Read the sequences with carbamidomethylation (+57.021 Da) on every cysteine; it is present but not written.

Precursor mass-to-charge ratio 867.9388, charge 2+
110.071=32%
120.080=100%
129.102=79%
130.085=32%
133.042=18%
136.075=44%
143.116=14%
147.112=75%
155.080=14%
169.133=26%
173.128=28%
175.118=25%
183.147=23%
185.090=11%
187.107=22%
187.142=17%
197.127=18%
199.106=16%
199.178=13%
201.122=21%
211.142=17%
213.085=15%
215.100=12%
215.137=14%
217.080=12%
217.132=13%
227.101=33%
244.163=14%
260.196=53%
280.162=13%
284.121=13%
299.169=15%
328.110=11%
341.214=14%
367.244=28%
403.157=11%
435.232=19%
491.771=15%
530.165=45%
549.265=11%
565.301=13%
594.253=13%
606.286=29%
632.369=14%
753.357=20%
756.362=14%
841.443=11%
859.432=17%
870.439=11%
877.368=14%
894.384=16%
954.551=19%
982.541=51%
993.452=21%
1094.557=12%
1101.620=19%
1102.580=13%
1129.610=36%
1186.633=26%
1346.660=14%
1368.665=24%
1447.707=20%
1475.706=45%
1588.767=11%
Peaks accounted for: 147.112 y1, 260.196 y2, 549.265 y4, 606.286 y5, 753.357 y6, 1368.665 y11, 211.142 b2, 367.244 b3, 435.232 b7 2+, 982.541 b8, 491.771 b8 2+, 1129.610 b9, 565.301 b9 2+, 1186.633 b10, 1346.660 b11, 1475.706 b12, 1588.767 b13, 129.102 y1-H2O, 130.085 y1-NH3, 183.147 a2, 954.551 a8, 1101.620 a9, 1447.707 a12, 859.432 prec-NH3 2+, 120.080 imm F, 133.042 imm C(cam), 136.075 imm Y
Assignment: PLRPQNYLFGCELK - 90%
Mods: only the fixed ones
Molecular formula: C79H123N21O21S
Theoretical neutral mass: 1733.8923 Da
Matched intensity: 58%
Cleavages seen: 9 of 13
Source protein: Nucleophosmin (NPM1, P06748)
Protein positions: 11-24
Taxon: Homo sapiens
Stretches of unproven order: P1-L2, P4-Y7

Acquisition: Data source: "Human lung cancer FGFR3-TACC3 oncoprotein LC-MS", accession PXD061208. The specimen is from Homo sapiens. The proteins underwent trypsin digestion. The instrument in this experiment was Orbitrap Exploris 480; ions were fragmented by HCD.